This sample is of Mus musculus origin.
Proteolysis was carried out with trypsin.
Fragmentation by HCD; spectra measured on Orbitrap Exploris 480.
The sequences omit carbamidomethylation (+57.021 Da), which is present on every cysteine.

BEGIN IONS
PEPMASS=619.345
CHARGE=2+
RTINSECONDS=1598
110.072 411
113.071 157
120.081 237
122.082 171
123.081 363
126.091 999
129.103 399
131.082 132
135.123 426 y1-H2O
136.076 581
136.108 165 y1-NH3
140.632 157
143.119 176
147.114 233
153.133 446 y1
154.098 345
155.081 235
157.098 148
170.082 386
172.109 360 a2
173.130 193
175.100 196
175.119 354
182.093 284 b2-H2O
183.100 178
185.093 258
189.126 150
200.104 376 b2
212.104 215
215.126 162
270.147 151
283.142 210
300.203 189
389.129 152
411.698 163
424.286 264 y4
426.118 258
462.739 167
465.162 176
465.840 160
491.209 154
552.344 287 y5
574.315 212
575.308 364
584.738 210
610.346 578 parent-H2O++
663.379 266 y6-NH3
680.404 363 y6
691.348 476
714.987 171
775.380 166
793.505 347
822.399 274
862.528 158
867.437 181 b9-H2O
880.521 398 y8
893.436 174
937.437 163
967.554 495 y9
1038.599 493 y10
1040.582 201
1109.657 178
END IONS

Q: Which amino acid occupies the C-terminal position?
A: Residue: lysine (K).

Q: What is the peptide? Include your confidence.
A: QAASSLQQASLK(+6)
Reliability: 99%
Alternatives: n/a

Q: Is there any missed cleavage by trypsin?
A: None were missed.